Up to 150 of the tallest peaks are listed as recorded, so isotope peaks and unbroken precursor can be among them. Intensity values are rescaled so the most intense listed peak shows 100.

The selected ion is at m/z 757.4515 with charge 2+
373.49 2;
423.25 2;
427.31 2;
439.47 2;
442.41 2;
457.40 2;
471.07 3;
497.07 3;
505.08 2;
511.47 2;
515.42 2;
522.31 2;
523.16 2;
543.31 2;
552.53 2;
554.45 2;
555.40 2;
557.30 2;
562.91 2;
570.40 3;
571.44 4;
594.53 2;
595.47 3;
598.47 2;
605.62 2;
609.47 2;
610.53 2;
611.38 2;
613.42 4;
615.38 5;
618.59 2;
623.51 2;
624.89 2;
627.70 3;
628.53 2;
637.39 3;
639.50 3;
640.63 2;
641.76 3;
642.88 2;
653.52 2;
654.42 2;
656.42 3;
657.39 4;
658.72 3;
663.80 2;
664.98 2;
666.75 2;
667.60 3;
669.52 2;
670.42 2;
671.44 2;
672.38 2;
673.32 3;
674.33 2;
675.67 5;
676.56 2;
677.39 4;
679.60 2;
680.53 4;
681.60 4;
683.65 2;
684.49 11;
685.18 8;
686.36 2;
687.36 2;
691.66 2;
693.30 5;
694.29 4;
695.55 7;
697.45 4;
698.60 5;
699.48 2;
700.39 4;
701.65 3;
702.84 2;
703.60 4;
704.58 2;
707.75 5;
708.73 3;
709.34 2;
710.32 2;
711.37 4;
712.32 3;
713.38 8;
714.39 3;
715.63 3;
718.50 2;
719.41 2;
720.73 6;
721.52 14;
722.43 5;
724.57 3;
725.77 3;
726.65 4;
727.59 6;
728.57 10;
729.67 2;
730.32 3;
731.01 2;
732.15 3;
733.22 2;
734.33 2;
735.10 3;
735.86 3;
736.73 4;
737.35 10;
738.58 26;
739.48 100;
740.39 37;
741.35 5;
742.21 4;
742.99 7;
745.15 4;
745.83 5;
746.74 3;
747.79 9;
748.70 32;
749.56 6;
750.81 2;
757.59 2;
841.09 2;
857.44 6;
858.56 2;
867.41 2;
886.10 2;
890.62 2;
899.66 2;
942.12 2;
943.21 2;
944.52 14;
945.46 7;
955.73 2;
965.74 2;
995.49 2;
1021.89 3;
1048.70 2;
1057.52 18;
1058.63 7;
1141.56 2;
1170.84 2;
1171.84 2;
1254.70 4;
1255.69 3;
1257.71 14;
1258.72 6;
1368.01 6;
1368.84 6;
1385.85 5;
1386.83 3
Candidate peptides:
  KQSILSELNQLLK	almost certain, 99%
Modifications: none
Molecular formula: C67H120N18O21
Calculated mass: 1512.8875 Da
Precursor mass error: +0.6 ppm
Share of listed intensity explained: 22%
Backbone bonds with an ion: 9 of 12
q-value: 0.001
Neutral mass: 1512.888 Da
Labelled peaks:
| m/z | ion |
|---|---|
| 615.38 | y5 |
| 728.57 | y6 |
| 857.44 | y7 |
| 944.52 | y8 |
| 1057.52 | y9 |
| 1257.71 | y11 |
| 1385.85 | y12 |
| 570.40 | b5 |
| 657.39 | b6 |
| 1141.56 | b10 |
| 1254.70 | b11 |
| 684.49 | b12++ or y12-H2O++ |
| 748.70 | p-H2O++ |
| 729.67 | y6 isotope |
| 858.56 | y7 isotope |
| 945.46 | y8 isotope |
| 1058.63 | y9 isotope |
| 1255.69 | b11 isotope |
| 1258.72 | y11 isotope |
| 1386.83 | y12 isotope |

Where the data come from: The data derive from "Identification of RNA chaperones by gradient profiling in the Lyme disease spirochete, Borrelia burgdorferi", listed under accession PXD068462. The sample analysed here came from Borreliella burgdorferi. The sample was digested using trypsin. MS instrument: LTQ Orbitrap Velos | fragmentation: CID. The fragment scans are low resolution (about ±0.5 m/z).